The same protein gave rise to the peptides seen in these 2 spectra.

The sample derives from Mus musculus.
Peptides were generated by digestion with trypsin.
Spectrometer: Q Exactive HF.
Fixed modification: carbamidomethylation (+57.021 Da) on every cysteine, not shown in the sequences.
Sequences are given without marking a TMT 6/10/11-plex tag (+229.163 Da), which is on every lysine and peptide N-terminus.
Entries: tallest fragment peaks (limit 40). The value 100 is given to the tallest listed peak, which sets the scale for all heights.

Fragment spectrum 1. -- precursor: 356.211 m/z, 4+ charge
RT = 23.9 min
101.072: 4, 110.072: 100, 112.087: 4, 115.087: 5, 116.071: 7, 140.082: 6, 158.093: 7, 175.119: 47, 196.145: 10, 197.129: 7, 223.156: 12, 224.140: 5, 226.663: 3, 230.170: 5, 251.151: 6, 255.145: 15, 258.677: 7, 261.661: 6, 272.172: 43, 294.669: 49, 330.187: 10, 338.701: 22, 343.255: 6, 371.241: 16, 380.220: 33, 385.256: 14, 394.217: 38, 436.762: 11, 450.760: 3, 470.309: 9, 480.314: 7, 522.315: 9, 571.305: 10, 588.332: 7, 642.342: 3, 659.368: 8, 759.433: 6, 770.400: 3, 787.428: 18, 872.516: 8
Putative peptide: RSDAQIHIPR (99%)
What each peak is:
immonium Q 101.072
immonium H 110.072
immonium R-NH3 112.087
y1-NH3 158.093
y1 175.119
internal-IH-CO 223.156
whole tag 230.170
internal-IH 251.151
y2-NH3 255.145
y4++ 261.661
y2 272.172
b3++ 294.669
b4++ 330.187
y3 385.256
b5++ 394.217
b6++ 450.760
y4 522.315
b3-NH3 571.305
b3 588.332
b4-NH3 642.342
b4 659.368
a5 759.433
b5-NH3 770.400
b5 787.428

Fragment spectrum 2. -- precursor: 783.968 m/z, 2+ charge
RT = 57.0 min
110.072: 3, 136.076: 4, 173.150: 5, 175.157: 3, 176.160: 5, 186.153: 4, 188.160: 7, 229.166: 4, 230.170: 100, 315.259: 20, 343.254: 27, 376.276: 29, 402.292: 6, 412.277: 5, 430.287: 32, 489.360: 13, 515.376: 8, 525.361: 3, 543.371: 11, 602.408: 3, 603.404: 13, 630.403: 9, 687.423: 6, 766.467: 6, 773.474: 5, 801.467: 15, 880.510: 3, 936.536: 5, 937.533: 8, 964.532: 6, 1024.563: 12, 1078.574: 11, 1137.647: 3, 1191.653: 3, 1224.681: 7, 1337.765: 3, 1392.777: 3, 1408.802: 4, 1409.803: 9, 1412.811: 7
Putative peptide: LSISGNYNLK (99%)
What each peak is:
immonium Y 136.076
whole tag 230.170
a1 315.259
b1 343.254
y1 376.276
a2 402.292
b2-H2O 412.277
b2 430.287
y2 489.360
a3 515.376
b3-H2O 525.361
b3 543.371
a4 602.408
y3 603.404
b4 630.403
b5 687.423
y4 766.467
a6 773.474
b6 801.467
y5 880.510
a7 936.536
y6 937.533
b7 964.532
y7 1024.563
b8 1078.574
y8 1137.647
b9 1191.653
y9 1224.681

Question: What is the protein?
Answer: Alpha-1-antitrypsin 1-4 (Serpina1d, Q00897).

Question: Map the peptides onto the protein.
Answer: RSDAQIHIPR (299-308), LSISGNYNLK (309-318).

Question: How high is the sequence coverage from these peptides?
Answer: Residue count: 20 covered of 413 total (5%).